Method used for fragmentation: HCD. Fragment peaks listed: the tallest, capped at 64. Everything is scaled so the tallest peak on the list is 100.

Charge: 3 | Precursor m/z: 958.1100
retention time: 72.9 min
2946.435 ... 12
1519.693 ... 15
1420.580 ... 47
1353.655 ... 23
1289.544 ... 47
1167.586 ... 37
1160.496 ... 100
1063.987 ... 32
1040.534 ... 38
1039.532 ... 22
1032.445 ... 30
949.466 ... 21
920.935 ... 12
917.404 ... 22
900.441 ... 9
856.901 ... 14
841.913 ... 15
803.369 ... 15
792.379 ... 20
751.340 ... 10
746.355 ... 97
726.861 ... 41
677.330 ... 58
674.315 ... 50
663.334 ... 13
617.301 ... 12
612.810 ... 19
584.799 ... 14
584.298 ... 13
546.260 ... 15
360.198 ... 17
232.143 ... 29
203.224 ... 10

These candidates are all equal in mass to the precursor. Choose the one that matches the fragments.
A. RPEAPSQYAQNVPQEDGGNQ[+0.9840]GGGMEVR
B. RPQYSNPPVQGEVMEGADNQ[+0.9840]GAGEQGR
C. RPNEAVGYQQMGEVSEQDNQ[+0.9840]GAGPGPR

Option: B; peptide: RPQYSNPPVQGEVMEGADNQ[+0.9840]GAGEQGR. Match counts for b and y ions: 0 for A, 23 for B and 0 for C.

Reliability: strong
Also possible: RPQYSNPPVQGEVMEGADN[+0.9840]QGAGEQGR (very weak)
Annotated peaks for the first candidate: y2 232.143; y3 360.198; y5 546.260; b10^2 584.298; b10^2 iso1 584.799; b11^2 612.810; y6 617.301; y7 674.315; b12^2 677.330; b13^2 726.861; b6 746.355; b14^2 792.379; y8 803.369; b15^2 856.901; y9 917.404; b17^2 920.935; y10 1032.445; b9 1039.532; y21^2 1063.987; y12 1160.496; b10 1167.586; y13 1289.544; b12 1353.655; y14 1420.580